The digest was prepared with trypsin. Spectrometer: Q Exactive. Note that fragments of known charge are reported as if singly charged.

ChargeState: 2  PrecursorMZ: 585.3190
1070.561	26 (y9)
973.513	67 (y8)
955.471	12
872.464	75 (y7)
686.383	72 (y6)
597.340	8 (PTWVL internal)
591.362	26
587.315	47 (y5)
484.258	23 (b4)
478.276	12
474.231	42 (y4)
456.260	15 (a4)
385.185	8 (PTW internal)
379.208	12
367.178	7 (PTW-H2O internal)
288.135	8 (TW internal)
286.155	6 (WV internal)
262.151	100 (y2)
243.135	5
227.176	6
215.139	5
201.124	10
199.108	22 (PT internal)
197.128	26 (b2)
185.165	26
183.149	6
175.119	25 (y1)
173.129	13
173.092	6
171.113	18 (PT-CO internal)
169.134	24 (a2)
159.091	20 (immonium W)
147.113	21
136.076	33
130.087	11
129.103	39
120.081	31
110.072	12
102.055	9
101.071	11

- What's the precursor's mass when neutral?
  Mass (neutral) 1168.623 Da, computed as (m/z − 1.00728) × 2.

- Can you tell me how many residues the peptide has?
  A total of 10 residues.

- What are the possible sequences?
  - VPTWVLPDSR | 0.99

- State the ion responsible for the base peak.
  m/z 262.151: y2, the last 2 residues (SR), charge 1+.